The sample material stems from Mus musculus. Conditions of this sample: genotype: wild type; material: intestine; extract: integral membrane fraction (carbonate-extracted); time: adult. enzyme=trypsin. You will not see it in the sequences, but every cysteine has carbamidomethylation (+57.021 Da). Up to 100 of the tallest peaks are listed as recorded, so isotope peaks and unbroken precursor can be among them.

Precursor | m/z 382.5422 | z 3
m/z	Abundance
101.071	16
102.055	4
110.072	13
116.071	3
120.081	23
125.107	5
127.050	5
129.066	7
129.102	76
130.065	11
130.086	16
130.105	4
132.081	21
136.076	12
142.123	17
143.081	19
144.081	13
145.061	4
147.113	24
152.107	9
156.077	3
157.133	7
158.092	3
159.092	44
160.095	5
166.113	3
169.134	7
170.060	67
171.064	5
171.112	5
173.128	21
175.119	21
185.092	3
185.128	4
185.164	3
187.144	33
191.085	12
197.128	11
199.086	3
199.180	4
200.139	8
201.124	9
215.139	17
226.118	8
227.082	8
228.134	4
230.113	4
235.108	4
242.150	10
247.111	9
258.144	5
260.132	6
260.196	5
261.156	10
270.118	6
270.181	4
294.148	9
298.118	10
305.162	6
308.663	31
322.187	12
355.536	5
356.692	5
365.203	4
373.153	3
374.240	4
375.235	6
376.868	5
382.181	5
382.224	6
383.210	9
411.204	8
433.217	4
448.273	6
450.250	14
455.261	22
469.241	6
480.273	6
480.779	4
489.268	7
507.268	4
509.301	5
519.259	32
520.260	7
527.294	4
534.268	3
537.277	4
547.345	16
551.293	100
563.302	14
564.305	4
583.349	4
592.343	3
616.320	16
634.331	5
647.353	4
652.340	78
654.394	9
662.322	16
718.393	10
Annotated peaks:
  147.113 y1 +K
  294.148 y2 +M(+15.99)
  519.259 y4 +PQ
  260.132 y4^2
  647.353 y5 +K
  718.393 y6 +A
  480.273 y9^2 +GAI
  129.102 y1-H2O
  130.086 y1-NH3
  455.261 y4-CH4SO
  228.134 y4-CH4SO^2
  654.394 y6-CH4SO
  448.273 y9-CH4SO^2
  376.868 prec-NH3^3
  101.071 Q immonium
  159.092 W immonium
  130.105 y1-H2O M+1
  160.095 W immonium M+1
  480.779 y9^2 M+1
  520.260 y4 M+1
Shortlist:
  WGAIAKPQM(+15.99)K (strong)
Mods: oxidation on M9; Elemental formula: C52H84N14O13S; Mass error: -1.3 ppm; Share of listed intensity explained: 25%; Backbone bonds with an ion: 6 of 9; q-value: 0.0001